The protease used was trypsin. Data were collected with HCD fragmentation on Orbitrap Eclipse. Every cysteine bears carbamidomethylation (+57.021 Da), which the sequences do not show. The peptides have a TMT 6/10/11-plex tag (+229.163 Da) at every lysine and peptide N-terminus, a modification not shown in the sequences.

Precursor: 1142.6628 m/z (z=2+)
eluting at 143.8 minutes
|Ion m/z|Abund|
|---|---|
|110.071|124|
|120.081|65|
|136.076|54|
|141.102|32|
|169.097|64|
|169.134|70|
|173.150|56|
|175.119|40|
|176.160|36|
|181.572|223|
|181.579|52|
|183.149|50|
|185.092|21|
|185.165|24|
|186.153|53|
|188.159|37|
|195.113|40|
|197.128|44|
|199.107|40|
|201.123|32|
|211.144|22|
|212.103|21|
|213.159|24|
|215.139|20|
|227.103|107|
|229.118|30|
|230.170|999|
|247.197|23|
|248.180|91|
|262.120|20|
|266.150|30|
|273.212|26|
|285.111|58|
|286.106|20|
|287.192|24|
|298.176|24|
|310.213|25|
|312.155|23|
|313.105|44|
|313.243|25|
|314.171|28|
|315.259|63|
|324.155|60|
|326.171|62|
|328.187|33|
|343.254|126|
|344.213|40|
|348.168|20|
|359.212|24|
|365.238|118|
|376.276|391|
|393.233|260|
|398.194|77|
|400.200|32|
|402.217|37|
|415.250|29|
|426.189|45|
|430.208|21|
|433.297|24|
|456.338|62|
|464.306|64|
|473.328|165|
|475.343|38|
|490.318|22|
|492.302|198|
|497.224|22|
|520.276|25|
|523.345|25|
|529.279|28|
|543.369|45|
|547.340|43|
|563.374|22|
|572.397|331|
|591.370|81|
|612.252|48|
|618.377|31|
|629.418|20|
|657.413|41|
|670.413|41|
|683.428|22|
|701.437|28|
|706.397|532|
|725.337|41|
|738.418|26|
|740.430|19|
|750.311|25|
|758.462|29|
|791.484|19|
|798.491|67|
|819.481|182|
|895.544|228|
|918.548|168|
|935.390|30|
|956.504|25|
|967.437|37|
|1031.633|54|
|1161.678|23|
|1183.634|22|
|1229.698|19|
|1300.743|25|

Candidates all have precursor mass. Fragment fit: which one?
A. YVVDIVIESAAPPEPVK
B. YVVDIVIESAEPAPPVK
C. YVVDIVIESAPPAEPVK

A

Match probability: 0.99
Fragment assignments:
- 230.170: tag ion
- 706.397: b4
- 376.276: y1
- 572.397: y3
- 393.233: b1
- 895.544: y6
- 492.302: b2
- 819.481: b5
- 918.548: b6
- 365.238: a1
- 591.370: b3
- 798.491: y5
- 464.306: a2
- 326.171: int EPV
- 324.155: int PPE
- 1031.633: b7
- 136.076: Imm-Y
- 475.343: y2
- 328.187: int VDI
- 266.150: int APP
- 314.171: int VVD
- 701.437: y4
- 520.276: int PPEPV
- 1300.743: b10-H2O
- 563.374: a3
- 683.428: y4-H2O
- 791.484: a5
- 1229.698: b9-H2O